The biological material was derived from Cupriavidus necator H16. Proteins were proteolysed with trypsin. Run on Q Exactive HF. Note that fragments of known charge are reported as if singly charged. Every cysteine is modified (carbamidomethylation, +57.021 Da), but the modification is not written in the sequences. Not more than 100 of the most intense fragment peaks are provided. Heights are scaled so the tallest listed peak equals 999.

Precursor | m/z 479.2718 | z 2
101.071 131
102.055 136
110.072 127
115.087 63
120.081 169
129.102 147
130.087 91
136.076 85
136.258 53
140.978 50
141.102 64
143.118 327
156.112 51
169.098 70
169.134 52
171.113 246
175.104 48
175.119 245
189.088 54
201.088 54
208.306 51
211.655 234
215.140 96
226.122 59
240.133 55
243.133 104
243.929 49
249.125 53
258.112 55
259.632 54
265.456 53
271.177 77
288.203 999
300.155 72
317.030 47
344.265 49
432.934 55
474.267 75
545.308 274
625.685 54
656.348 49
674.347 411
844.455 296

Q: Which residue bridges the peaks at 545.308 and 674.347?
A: The step is 129.039; glutamate (E) has residue mass 129.043 and matches it.

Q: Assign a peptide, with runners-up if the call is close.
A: LGIEAADLR (prob. 0.99)

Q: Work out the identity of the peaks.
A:
| m/z | ion |
|---|---|
| 175.119 | y1 |
| 288.203 | y2 |
| 474.267 | y4 |
| 545.308 | y5 |
| 674.347 | y6 |
| 844.455 | y8 |
| 171.113 | b2 |
| 271.177 | y2-NH3 |
| 143.118 | a2 |
| 201.088 | int. EA |
| 215.140 | int. IE-CO |
| 243.133 | int. IE |
| 300.155 | int. GIE |
| 102.055 | immonium E |

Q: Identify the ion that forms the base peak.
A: m/z: 288.203 | Ion: y2 | Description: the last 2 residues (LR), charge 1+

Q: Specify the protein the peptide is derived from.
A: ABC transporter ATP-binding protein (H16_A2502, Q0K8T1), residues 336 to 344.